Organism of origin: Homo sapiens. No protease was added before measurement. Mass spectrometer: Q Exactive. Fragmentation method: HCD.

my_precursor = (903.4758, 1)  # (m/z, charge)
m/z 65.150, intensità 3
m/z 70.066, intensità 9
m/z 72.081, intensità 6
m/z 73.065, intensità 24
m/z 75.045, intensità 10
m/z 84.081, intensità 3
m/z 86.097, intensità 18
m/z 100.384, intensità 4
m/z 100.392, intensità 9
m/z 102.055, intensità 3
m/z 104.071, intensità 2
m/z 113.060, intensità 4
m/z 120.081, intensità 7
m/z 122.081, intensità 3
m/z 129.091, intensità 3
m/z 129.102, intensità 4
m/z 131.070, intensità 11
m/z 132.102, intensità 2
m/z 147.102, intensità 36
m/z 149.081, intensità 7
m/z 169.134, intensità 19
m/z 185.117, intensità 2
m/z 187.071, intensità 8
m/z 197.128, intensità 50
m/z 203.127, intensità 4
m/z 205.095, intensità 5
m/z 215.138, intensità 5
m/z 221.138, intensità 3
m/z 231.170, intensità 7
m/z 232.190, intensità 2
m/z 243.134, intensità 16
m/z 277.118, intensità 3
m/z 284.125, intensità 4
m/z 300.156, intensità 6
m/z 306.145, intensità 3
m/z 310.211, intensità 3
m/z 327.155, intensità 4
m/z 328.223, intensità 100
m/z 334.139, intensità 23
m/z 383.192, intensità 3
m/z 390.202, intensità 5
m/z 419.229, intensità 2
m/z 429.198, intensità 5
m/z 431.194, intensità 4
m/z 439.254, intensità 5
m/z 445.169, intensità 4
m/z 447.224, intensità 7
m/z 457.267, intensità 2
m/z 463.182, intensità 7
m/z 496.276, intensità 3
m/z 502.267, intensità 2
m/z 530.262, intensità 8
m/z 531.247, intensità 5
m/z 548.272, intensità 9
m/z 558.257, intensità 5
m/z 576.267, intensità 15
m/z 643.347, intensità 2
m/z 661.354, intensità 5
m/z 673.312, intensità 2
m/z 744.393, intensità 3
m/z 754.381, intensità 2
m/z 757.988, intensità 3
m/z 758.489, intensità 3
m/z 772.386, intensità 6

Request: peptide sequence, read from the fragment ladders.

The precursor m/z of 903.4758 at charge 1+ translates to a neutral mass of 902.469 Da.

y-ion series, C-terminus onward, starting at 19.018 (water plus a proton):
y1 132.102: +113.084 = L/I
y2 231.170: +99.068 = V
y3 328.223: +97.053 = P
y4 457.267: +129.044 = E
y6 661.354: +204.087 = maybe F + G; order not shown
Subtract the last y ion from the whole peptide (MH+): 242.12 = maybe E + L/I, or K + N; order not shown

b ions in order from the N-terminus, measured from a proton (1.007):
b2 243.134: +242.127 = maybe E + L/I, or K + N; order not shown
b3 390.202: +147.068 = F
b4 447.224: +57.022 = G
b5 576.267: +129.043 = E
b6 673.312: +97.045 = P
b7 772.386: +99.074 = V
Final b -> MH+ less water: 113.08 = L/I

Sequence with mass gaps: [gap 242.127]FGEPVL. Leu and Ile weigh the same, so both are written L.

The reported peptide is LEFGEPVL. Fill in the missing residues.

LE weighs 242.127, for the gap of 242.127.
Its calculated mass is 902.475 Da, and the precursor gives 902.469.

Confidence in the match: highly likely
Fragment matches:
  132.102 y1 +L
  231.170 y2 +V
  328.223 y3 +P
  457.267 y4 +E
  661.354 y6 +FG
  243.134 b2 +LE
  390.202 b3 +F
  447.224 b4 +G
  576.267 b5 +E
  673.312 b6 +P
  772.386 b7 +V
  310.211 y3-H2O
  439.254 y4-H2O
  496.276 y5-H2O
  643.347 y6-H2O
  558.257 b5-H2O
  754.381 b7-H2O
  215.138 a2
  419.229 a4
  548.272 a5
  744.393 a7
  169.134 internal PV-CO
  187.071 internal GE
  197.128 internal PV
  205.095 internal FG
  277.118 internal EF
  284.125 internal GEP
  334.139 internal EFG
  383.192 internal GEPV
  431.194 internal FGEP
  463.182 internal EFGE
  70.066 immonium P
  72.081 immonium V
  86.097 immonium L/I
  102.055 immonium E
  120.081 immonium F